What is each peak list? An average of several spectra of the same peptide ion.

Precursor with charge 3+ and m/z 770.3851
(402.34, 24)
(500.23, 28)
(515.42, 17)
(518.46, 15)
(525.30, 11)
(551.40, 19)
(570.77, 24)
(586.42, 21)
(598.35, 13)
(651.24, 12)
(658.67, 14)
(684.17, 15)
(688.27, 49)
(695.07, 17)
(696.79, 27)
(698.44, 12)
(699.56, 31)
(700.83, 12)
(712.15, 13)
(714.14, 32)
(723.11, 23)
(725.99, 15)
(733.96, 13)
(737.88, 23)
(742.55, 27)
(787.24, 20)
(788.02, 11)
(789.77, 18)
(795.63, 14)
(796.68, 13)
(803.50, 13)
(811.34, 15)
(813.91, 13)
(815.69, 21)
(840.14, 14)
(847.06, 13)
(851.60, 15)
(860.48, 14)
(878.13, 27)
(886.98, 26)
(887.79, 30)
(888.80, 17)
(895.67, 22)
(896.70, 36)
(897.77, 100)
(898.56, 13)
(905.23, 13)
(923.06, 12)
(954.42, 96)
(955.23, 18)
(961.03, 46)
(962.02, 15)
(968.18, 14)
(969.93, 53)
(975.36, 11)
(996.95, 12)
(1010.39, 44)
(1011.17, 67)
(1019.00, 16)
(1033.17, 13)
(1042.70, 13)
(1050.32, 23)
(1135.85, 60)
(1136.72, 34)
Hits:
1. EVAAFAQ[Deamidated]FGSDLDAATQALLNR (confidence 65%)
2. EVAAFAQFGSDLDAATQ[Deamidated]ALLNR (confidence 35%)
Localization is not certain.
Taxon: Arabidopsis thaliana
Matched peaks under the best match: 402.34 (y3), 515.42 (y4), 586.42 (y5), 815.69 (y7), 651.24 (y12++), 723.11 (y14++), 896.70 (y17++), 969.93 (y18++), 518.46 (b5), 897.77 (b18++), 954.42 (b19++), 1011.17 (b20++), 500.23 (b5-H2O), 714.14 (y14-H2O++ or y6)

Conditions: organism=Arabidopsis thaliana. The spectra were recorded with CID fragmentation. Expect fragment mass errors of up to 0.5 m/z.